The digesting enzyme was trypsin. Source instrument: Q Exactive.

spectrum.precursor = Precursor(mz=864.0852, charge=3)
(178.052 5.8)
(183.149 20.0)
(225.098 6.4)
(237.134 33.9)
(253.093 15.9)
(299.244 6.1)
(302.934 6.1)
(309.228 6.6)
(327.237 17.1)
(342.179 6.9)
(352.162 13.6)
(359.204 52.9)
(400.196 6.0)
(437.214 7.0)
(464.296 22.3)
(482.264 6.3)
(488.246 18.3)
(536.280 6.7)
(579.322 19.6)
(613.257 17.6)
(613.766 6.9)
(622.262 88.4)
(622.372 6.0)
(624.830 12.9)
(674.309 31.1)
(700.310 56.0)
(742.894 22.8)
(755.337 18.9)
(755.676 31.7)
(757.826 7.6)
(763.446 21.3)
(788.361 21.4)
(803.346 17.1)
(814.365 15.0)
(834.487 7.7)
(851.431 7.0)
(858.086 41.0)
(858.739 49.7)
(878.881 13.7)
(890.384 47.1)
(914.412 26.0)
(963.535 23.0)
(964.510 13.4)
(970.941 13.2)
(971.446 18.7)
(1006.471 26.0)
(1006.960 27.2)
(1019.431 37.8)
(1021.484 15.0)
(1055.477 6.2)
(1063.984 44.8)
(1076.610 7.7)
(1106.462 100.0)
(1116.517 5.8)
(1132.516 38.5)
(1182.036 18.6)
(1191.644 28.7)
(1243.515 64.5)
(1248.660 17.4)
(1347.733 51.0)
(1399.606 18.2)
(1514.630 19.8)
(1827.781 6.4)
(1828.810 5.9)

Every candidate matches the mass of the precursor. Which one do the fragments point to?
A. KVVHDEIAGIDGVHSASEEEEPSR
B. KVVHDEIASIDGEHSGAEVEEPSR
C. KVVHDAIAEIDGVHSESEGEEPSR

C, namely KVVHDAIAEIDGVHSESEGEEPSR.

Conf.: 99%
Peaks accounted for: 225.10 [internal HS], 237.13 [internal VH], 253.09 [internal HD], 299.24 [a3], 309.23 [b3-H2O], 327.24 [b3], 342.18 [y3-NH3], 352.16 [internal VHD], 359.20 [y3], 437.21 [internal HDAI], 464.30 [b4], 482.26 [b9++], 488.25 [y4], 579.32 [b5], 613.26 [y11-H2O++], 622.26 [y11++], 624.83 [b12++], 674.31 [y6], 700.31 [y13++], 742.89 [b14++], 755.34 [y21+++], 755.68 [y21+++ isotope], 757.83 [y14++], 763.45 [b7], 788.36 [y22+++], 803.35 [y7], 814.37 [y15++], 834.49 [b8], 858.09 [prec-H2O+++], 878.88 [y16++], 890.38 [y8], 914.41 [y17++], 963.54 [b9], 970.94 [y18++], 971.45 [y18++ isotope], 1006.47 [y19++], 1019.43 [y9], 1055.48 [y20-NH3++], 1063.98 [y20++], 1076.61 [b10], 1106.46 [y10], 1116.52 [b21++], 1132.52 [y21++], 1182.04 [y22++], 1191.64 [b11], 1243.52 [y11], 1248.66 [b12], 1347.73 [b13], 1399.61 [y13], 1514.63 [y14], 1827.78 [y17]